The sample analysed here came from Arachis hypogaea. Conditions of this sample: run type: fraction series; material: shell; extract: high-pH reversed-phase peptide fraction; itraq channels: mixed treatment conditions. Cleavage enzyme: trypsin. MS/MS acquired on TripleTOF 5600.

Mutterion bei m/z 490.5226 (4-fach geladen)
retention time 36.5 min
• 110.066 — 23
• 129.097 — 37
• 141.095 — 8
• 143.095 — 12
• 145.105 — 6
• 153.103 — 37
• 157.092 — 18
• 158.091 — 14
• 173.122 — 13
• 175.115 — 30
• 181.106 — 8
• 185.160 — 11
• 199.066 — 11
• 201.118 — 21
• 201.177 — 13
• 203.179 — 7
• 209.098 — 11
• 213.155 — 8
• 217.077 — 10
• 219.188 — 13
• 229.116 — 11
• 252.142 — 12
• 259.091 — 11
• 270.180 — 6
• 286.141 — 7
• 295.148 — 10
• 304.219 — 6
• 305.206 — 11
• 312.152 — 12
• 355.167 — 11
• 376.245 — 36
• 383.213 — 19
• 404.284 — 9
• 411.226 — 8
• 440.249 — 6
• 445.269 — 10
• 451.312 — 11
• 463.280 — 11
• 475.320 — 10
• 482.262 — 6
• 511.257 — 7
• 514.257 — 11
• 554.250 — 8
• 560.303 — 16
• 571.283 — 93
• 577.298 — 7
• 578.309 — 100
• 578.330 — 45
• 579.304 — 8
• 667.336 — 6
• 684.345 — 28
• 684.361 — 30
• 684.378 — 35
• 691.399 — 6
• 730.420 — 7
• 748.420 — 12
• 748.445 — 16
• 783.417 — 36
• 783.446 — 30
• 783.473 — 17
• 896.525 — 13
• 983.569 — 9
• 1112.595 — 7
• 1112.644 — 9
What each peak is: 383.21 (y3+); 514.26 (y4+); 571.28 (y5+); 286.14 (y5++); 684.36 (y6+); 783.42 (y7+); 896.53 (y8+); 1112.60 (y10+); 376.25 (b1+); 463.28 (b2+); 578.31 (b3+); 691.40 (b4+); 748.42 (b5+); 158.09 (y1-NH3+); 295.15 (y2-NH3+); 554.25 (y5-NH3+); 667.34 (y6-NH3+); 440.25 (y8-NH3++); 445.27 (b2-H2O+); 560.30 (b3-H2O+); 270.18 (internal-LGV)
Peptide call: [iTRAQ8plex]-ASDLGVESIVIGMAHR
Confidence: 99%
Modifications: an iTRAQ 8-plex tag on the N-terminus | Formula: C77[13C]7H143N24[15N]O26S | Share of listed intensity explained: 42% | Bond coverage: 12 of 15 | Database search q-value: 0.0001 | Protein: 2-oxoglutarate dehydrogenase, mitochondrial (Ahy_A04g017206, A0A445DAD3) | Taxon: Arachis hypogaea | Order taken from the database: E7-S8, A14-R16